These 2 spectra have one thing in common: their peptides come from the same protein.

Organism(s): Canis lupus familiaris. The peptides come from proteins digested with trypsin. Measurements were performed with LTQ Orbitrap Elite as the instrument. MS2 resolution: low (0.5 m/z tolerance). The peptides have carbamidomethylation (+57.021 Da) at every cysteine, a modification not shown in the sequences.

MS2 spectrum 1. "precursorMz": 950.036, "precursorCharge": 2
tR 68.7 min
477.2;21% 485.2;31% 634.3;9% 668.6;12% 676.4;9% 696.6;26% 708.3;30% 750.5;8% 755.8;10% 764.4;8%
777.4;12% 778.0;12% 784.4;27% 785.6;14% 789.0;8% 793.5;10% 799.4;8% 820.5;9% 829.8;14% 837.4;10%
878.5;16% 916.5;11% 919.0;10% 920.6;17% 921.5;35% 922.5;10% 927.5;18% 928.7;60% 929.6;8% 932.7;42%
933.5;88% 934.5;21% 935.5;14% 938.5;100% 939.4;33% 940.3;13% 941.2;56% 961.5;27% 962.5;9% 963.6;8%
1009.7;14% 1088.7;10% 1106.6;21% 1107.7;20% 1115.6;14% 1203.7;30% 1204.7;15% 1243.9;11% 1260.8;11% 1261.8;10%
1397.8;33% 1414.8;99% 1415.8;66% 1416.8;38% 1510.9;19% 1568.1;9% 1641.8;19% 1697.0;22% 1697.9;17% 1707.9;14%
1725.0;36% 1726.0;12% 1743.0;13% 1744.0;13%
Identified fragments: 485.2 is b4, 696.6 is b7, 708.3 is y15^2+, 784.4 is y7, 793.5 is b8, 829.8 is y17^2+, 938.5 is y9, 939.4 is y9 isotope, 941.2 is parent-H2O^2+, 961.5 is b10, 962.5 is b10 isotope, 1009.7 is y10, 1088.7 is y11-H2O, 1106.6 is y11, 1115.6 is b12, 1203.7 is y12, 1204.7 is y12 isotope, 1260.8 is y13, 1261.8 is y13 isotope, 1397.8 is b15, 1414.8 is y15, 1415.8 is y15 isotope, 1510.9 is b16, 1707.9 is b18-NH3, 1725.0 is b18, 1726.0 is b18 isotope
Top candidate: LQSRPGGPPAPGPGQLTLR, probability 99%

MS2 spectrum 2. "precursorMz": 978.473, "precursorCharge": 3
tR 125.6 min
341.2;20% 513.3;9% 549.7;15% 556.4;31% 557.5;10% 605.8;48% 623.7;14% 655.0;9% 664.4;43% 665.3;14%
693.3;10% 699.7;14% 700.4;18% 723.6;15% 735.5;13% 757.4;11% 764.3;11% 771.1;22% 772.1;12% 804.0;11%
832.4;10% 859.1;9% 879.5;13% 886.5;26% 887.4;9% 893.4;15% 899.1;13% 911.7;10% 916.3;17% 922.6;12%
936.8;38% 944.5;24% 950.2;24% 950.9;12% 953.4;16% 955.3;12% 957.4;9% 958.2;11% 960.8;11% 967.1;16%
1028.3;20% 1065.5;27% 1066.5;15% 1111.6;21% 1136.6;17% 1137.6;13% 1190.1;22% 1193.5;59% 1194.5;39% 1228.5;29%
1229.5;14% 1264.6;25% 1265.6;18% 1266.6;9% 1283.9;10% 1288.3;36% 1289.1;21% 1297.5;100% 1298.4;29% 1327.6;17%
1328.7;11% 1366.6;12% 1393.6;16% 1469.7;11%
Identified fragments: 341.2 is y3, 556.4 is y5, 557.5 is y5 isotope, 664.4 is b13^2+, 693.3 is y6, 735.5 is b15^2+, 757.4 is b7, 764.3 is y7, 771.1 is b16^2+, 804.0 is y17^2+, 879.5 is y8, 886.5 is b8, 887.4 is b8 isotope, 953.4 is y20^2+, 957.4 is b9, 1028.3 is b22^2+ or b10, 1065.5 is y10, 1066.5 is y10 isotope, 1111.6 is b11-H2O, 1136.6 is y11, 1137.6 is y11 isotope, 1193.5 is y12, 1194.5 is y12 isotope, 1228.5 is b12, 1229.5 is b12 isotope, 1264.6 is y13, 1265.6 is y13 isotope, 1288.3 is b27-H2O^2+, 1297.5 is b27^2+, 1327.6 is b13, 1328.7 is b13 isotope, 1393.6 is y14, 1469.7 is b15
Top candidate: [Acetyl]-SAEREAAEAATVVAAAEAGAGEDAHSQPPK, probability 99%

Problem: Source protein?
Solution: Synaptic vesicle membrane protein VAT-1 homolog (VAT1, A0A8C0LX65).

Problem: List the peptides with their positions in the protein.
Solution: SAEREAAEAATVVAAAEAGAGEDAHSQPPK (2-31), LQSRPGGPPAPGPGQLTLR (71-89).

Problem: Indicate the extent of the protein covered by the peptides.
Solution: Residue count: 49 covered of 400 total (12%).